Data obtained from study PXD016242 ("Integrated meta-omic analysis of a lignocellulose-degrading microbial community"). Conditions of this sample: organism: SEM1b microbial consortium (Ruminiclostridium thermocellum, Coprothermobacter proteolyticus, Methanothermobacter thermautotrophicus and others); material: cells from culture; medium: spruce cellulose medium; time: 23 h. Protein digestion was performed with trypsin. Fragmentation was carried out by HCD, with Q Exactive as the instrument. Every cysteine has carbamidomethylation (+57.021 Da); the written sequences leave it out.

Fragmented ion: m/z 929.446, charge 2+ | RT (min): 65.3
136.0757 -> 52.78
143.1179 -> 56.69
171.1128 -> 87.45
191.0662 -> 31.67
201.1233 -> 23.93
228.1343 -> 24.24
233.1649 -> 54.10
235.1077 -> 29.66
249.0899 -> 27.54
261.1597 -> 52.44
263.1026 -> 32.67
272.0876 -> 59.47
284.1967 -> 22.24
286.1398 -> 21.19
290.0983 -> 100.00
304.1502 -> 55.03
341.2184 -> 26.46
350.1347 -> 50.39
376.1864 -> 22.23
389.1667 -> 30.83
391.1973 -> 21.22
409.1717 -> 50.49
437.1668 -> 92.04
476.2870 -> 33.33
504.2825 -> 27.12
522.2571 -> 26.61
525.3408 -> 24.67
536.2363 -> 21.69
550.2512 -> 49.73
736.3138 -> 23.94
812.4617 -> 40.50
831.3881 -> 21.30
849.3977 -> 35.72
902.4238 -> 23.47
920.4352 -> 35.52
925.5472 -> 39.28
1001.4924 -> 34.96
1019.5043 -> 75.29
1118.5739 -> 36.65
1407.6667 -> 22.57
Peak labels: 136.0757 immonium Y; 143.1179 a2; 171.1128 b2; 191.0662 y2; 233.1649 int(FI-CO); 235.1077 int(DF-CO); 261.1597 int(FI); 263.1026 int(DF); 272.0876 int(SSD-H2O); 284.1967 b3; 286.1398 y3-H2O; 290.0983 int(SSD); 304.1502 y3; 341.2184 b4; 350.1347 int(SDF); 376.1864 int(DFI); 389.1667 int(VSSD); 437.1668 int(SSDF); 476.2870 a5; 504.2825 b5; 831.3881 b8-H2O; 849.3977 b8; 902.4238 b9-H2O; 920.4352 b9; 1001.4924 b10-H2O; 1019.5043 b10; 1118.5739 b11; 1407.6667 b14
Rank 1: GILGYTEDAVVSSDFIGD (99%)
Molecular formula: C82H124N18O31; Calculated monoisotopic mass: 1856.8680 Da; Share of listed intensity explained: 77%; Bond coverage: 11 of 17; Source protein: Glyceraldehyde-3-phosphate dehydrogenase (Cthe_0137, A3DBP9); Taxon: Acetivibrio thermocellus; Order not shown by the fragments: G1-I2, T6-D8, S12-D14, G17-D18